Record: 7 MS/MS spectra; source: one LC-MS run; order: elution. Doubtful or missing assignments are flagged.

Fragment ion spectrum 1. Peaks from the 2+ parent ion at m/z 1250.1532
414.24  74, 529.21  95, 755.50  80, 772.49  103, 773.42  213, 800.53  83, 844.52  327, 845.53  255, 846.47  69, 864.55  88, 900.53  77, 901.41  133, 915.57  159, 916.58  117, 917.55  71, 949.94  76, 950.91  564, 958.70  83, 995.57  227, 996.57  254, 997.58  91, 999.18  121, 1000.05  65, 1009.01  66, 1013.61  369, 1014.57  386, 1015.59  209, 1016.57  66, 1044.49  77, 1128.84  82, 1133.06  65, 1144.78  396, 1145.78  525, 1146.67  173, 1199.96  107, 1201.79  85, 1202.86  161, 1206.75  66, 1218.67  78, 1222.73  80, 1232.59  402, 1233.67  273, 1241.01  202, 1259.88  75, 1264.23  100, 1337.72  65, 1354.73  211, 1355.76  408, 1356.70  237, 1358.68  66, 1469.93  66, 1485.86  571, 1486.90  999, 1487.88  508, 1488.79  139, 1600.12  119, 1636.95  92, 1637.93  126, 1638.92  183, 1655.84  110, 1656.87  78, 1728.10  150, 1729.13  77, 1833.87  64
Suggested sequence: LLEEN(+0.98)GDKIPEDTKAPVTESIAK picked at isotope +1 (prob. 65%); else none of these (prob. 35%)
Fragment annotation: 755.50 = b7-NH3, 772.49 = b7, 844.52 = y8, 900.53 = b8, 915.57 = y9, 916.58 = y9 iso1, 949.94 = y18²⁺, 995.57 = b9-H2O, 996.57 = b9-NH3, 997.58 = b9-NH3 iso1, 1013.61 = b9, 1144.78 = y11, 1222.73 = b11-NH3, 1241.01 = p-H2O²⁺, 1259.88 = y12, 1337.72 = b12-NH3, 1354.73 = b12, 1485.86 = y14, 1636.95 = b15-H2O, 1637.93 = b15-NH3, 1833.87 = b17-NH3

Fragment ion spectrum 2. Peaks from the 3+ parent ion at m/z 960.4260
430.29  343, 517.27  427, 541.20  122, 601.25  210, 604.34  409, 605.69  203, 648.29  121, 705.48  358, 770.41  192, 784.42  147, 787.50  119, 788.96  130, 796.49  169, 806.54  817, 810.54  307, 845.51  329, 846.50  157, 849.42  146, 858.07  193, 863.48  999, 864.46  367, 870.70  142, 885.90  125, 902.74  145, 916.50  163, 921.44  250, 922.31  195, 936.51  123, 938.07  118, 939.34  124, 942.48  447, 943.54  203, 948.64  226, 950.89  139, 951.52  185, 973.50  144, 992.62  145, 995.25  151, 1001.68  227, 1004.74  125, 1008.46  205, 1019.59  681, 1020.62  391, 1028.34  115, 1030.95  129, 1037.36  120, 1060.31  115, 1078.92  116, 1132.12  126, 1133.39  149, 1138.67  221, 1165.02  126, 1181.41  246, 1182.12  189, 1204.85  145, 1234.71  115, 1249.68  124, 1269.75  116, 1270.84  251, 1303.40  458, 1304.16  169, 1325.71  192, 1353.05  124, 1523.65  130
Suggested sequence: SMN(+0.98)SHMTMDWMAVSSYGVGTTSSGVVR (prob. 75%); else SMNSHMTMDWMAVSSYGVGTTSSGVVR picked at isotope +1 (prob. 10%); else none of these (prob. 15%)
The 1 Da shift has two readings: isotope or deamidation.
Fragment annotation, taking the likeliest candidate: 430.29 = y4, 517.27 = y5, 541.20 = b5-NH3, 604.34 = y6, 705.48 = y7, 806.54 = y8, 845.51 = y9-H2O, 849.42 = b15²⁺ or y24³⁺, 863.48 = y9, 864.46 = y9 iso1, 921.44 = b8, 1019.59 = y11, 1020.62 = y11 iso1, 1037.36 = b19²⁺, 1078.92 = b20-H2O²⁺, 1138.67 = b21²⁺, 1182.12 = b22²⁺, 1269.75 = y13, 1303.40 = b25²⁺, 1353.05 = b26²⁺, 1523.65 = b13

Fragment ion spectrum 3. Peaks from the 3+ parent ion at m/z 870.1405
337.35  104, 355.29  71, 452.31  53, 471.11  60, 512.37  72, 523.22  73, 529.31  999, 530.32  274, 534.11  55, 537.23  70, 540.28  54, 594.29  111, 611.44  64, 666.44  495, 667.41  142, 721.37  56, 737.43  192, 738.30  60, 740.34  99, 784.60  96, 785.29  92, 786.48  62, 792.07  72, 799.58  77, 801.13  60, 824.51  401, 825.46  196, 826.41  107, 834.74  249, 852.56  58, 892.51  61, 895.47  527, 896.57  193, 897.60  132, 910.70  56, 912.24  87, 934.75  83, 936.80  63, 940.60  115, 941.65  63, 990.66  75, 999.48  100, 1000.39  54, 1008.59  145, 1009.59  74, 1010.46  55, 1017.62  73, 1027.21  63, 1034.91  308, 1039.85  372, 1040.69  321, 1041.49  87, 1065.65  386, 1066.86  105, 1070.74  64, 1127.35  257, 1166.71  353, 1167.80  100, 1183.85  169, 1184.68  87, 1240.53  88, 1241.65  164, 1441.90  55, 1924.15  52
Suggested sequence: KLINAAESIVSDSLTGLASAHPGSIR picked at isotope +1 (prob. 25%); else none of these (prob. 75%)
Fragment annotation: 337.35 = b3-H2O, 355.29 = b3, 452.31 = b4-NH3, 471.11 = b9²⁺, 529.31 = y5, 530.32 = y5 iso1, 540.28 = b5, 594.29 = y18³⁺ or b6-NH3, 611.44 = b6, 666.44 = y6, 667.41 = y6 iso1, 721.37 = b14²⁺, 737.43 = y7, 738.30 = y7 iso1, 740.34 = b7, 785.29 = y16²⁺, 799.58 = a8, 824.51 = y8, 825.46 = y8 iso1, 834.74 = y17²⁺, 892.51 = b18²⁺, 895.47 = y9, 896.57 = y9 iso1, 934.75 = y19²⁺, 940.60 = b9, 941.65 = b9 iso1, 999.48 = y20²⁺, 1008.59 = y10, 1009.59 = y10 iso1, 1034.91 = y21²⁺, 1039.85 = b21²⁺ or b10, 1065.65 = y11, 1127.35 = y23²⁺, 1166.71 = y12, 1167.80 = y12 iso1, 1183.85 = y24²⁺, 1240.53 = y25²⁺, 1241.65 = b12, 1441.90 = b14, 1924.15 = b20-H2O

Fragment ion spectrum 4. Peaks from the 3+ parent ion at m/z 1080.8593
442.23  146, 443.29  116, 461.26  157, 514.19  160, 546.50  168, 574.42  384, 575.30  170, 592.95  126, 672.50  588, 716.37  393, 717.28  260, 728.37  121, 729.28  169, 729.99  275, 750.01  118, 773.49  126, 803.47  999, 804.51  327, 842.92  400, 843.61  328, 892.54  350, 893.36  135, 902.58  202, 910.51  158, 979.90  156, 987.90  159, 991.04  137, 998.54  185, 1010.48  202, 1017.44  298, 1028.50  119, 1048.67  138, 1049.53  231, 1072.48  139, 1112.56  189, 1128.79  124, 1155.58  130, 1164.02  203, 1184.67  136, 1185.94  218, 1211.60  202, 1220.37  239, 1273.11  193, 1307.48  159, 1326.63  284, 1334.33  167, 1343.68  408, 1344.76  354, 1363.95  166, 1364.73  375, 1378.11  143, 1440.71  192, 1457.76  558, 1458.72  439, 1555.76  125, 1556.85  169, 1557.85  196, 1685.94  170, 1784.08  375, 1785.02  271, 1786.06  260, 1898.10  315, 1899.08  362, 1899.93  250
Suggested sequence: LLSFLPQNNTEDAQIVNPN(+0.98)NDVSPDESLR (prob. 45%); else LLSFLPQNNTEDAQIVNPNN(+0.98)DVSPDESLR (prob. 40%); else none of these (prob. 15%)
These differ only in where the modification sits.
Fragment annotation, taking the likeliest candidate: 461.26 = b4, 574.42 = b5, 575.30 = b5 iso1, 672.50 = y12²⁺, 716.37 = y6, 803.47 = y7, 804.51 = y7 iso1, 842.92 = b15²⁺, 892.54 = b16²⁺, 902.58 = y8, 1017.44 = y9, 1112.56 = b20²⁺, 1128.79 = b10, 1155.58 = y21-H2O²⁺, 1326.63 = y12-NH3, 1334.33 = y24²⁺, 1343.68 = y12, 1344.76 = y12 iso1, 1440.71 = y13-NH3, 1457.76 = y13, 1458.72 = y13 iso1, 1556.85 = y14, 1557.85 = y14 iso1, 1784.08 = b16, 1785.02 = b16 iso1, 1898.10 = b17, 1899.08 = b17 iso1

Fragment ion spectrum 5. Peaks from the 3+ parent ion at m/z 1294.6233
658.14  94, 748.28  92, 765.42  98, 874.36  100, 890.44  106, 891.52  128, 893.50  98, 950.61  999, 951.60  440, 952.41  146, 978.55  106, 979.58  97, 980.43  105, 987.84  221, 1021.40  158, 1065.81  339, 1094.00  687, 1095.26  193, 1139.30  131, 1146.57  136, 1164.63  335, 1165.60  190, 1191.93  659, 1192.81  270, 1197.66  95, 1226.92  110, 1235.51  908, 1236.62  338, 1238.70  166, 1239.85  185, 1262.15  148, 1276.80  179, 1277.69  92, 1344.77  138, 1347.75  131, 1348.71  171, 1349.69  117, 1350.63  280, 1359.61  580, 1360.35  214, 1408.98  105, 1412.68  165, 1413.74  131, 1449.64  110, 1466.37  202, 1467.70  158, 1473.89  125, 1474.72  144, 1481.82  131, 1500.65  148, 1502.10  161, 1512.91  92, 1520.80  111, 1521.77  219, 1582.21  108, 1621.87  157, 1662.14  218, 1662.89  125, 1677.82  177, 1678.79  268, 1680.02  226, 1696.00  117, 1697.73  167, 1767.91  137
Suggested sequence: unassigned

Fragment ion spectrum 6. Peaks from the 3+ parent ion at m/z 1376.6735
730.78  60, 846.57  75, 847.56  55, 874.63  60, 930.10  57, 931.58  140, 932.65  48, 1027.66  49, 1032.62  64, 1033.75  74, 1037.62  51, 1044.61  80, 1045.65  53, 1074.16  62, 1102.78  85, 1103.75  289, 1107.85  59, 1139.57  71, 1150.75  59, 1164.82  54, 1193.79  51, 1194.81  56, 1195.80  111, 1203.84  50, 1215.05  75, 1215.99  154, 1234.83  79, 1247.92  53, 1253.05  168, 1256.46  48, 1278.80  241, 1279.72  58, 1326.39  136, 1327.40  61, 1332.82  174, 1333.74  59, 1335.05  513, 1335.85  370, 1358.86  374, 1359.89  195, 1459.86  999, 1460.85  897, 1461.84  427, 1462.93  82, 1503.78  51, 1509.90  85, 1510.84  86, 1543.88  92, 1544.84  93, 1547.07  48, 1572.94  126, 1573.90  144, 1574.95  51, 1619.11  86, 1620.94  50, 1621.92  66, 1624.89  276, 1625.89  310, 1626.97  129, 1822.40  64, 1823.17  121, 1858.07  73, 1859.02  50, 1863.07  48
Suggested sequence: VSHQTALHGFAFNVDPDTAGFDNIIPC(+57.02)GIADADVTTLAR picked at isotope +1 (prob. 50%); else VSHQTALHGFAFNVDPDTAGFDN(+0.98)IIPC(+57.02)GIADADVTTLAR (prob. 20%); else VSHQTALHGFAFN(+0.98)VDPDTAGFDNIIPC(+57.02)GIADADVTTLAR (prob. 15%); else none of these (prob. 15%)
The 1 Da shift has two readings: isotope or deamidation.
Fragment annotation, taking the likeliest candidate: 846.57 = y8, 874.63 = b8, 931.58 = b9, 932.65 = b9 iso1, 1032.62 = y10, 1033.75 = b20²⁺, 1164.82 = b22²⁺, 1194.81 = y23-H2O²⁺, 1203.84 = y23²⁺, 1335.05 = b25²⁺, 1358.86 = y26²⁺, 1459.86 = y14, 1460.85 = y14 iso1, 1509.90 = b14, 1510.84 = b14 iso1, 1572.94 = y15, 1573.90 = y15 iso1, 1624.89 = b15, 1625.89 = b15 iso1

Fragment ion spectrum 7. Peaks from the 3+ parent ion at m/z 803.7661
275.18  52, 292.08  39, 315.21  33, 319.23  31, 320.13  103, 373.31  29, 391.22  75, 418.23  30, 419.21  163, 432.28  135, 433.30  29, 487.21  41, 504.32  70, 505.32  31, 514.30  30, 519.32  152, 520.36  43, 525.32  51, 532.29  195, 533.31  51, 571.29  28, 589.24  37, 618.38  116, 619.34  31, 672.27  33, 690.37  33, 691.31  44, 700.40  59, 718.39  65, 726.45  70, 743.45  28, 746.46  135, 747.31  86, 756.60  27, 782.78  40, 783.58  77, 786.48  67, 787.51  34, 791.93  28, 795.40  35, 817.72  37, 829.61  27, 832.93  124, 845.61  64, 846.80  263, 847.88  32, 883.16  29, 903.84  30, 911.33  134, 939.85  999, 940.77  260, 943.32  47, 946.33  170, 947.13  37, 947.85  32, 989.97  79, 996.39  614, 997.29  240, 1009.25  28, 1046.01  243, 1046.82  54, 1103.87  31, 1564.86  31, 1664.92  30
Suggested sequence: N(+0.98)GFVLGEGAAILVLETLEHAQAR (prob. 35%); else NGFVLGEGAAILVLETLEHAQ(+0.98)AR (prob. 5%); else none of these (prob. 60%)
These differ only in where the modification sits.
Fragment annotation, taking the likeliest candidate: 320.13 = b3, 391.22 = a4, 419.21 = b4, 504.32 = a5, 514.30 = b5-H2O, 532.29 = b5, 533.31 = b5 iso1, 571.29 = b6-H2O, 589.24 = b6, 700.40 = b7-H2O, 718.39 = b7, 746.46 = y21³⁺, 846.80 = y16²⁺, 911.33 = y17²⁺, 939.85 = y18²⁺, 996.39 = y19²⁺, 1046.01 = y20²⁺

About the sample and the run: Biological source: Cutibacterium granulosum DSM 20700. Digest: trypsin. Instrument: Orbitrap Fusion Lumos; fragmentation: CID. Fragment m/z values are accurate only to about 0.5.